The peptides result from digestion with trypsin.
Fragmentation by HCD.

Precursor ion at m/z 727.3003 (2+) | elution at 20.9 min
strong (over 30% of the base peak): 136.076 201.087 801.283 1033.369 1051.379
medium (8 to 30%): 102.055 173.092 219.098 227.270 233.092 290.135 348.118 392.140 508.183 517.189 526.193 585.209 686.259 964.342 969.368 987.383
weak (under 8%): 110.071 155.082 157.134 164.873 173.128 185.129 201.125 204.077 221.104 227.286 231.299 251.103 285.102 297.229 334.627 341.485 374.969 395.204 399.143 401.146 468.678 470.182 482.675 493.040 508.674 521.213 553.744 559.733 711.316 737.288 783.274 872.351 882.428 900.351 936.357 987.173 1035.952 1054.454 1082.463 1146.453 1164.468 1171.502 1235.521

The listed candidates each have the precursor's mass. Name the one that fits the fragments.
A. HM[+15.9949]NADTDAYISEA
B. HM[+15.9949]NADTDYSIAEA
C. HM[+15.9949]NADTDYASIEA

B, which is HM[+15.9949]NADTDYSIAEA.

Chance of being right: 0.98
Matched peaks:
201.087 y2-H2O
1033.369 b9-H2O
801.283 b7
136.076 Imm-Y
1051.379 b9
517.189 b9-H2O(2+)
686.259 b6
964.342 b8
585.209 b5
987.383 b9-CH4SO
526.193 b9(2+)
233.092 internal-YS-H2O
290.135 y3
392.140 b7-H2O(2+)
102.055 Imm-E
219.098 y2
110.071 Imm-H
900.351 b8-CH4SO
470.182 b4
285.102 b2
185.129 internal-IA
1171.502 b11-CH4SO
401.146 b7(2+)
173.128 internal-SI-CO
157.134 internal-IA-CO
482.675 b8(2+)
783.274 b7-H2O
737.288 b7-CH4SO
251.103 internal-YS
1164.468 b10
221.104 b2-CH4SO
1146.453 b10-H2O
521.213 b5-CH4SO
399.143 b3
936.357 a8
334.627 b6-H2O(2+)
201.125 internal-SI